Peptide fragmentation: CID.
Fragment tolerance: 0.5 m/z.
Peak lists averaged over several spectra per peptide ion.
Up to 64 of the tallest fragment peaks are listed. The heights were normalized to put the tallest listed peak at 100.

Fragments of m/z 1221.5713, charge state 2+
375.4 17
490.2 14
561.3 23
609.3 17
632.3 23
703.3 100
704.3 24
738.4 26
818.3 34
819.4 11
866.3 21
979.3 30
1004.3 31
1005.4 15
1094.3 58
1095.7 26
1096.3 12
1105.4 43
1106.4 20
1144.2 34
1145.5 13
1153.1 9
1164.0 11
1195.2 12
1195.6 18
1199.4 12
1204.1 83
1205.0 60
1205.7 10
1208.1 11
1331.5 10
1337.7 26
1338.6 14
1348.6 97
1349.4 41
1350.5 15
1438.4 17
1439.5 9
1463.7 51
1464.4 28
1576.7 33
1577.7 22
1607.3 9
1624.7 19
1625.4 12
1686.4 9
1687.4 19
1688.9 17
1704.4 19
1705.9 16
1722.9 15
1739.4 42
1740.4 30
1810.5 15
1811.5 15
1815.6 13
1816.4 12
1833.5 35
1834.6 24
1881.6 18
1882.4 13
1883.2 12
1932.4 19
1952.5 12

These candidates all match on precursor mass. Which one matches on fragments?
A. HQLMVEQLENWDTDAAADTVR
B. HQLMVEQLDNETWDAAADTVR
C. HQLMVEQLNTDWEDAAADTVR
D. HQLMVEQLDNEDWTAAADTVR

B
Matched b and y ions stand at 21 for A, 28 for B, 22 for C and 25 for D.

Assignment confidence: very high
Fragment annotation: 375.4 -> y(3), 490.2 -> y(4), 561.3 -> y(5), 632.3 -> y(6), 703.3 -> y(7), 818.3 -> y(8), 1004.3 -> y(9), 1105.4 -> y(10), 1348.6 -> y(12), 1463.7 -> y(13), 1576.7 -> y(14), 1833.5 -> y(16), 1153.1 -> y(20)++, 609.3 -> b(5), 738.4 -> b(6), 866.3 -> b(7), 979.3 -> b(8), 1094.3 -> b(9), 1337.7 -> b(11), 1438.4 -> b(12), 1624.7 -> b(13), 1810.5 -> b(15), 1881.6 -> b(16), 1331.5 -> y(12)-NH3, 1144.2 -> y(20)-H2O++, 704.3 -> y(7) iso1, 819.4 -> y(8) iso1, 1005.4 -> y(9) iso1, 1106.4 -> y(10) iso1, 1338.6 -> b(11) iso1, 1349.4 -> y(12) iso1, 1439.5 -> b(12) iso1, 1577.7 -> y(14) iso1, 1811.5 -> b(15) iso1, 1834.6 -> y(16) iso1, 1882.4 -> b(16) iso1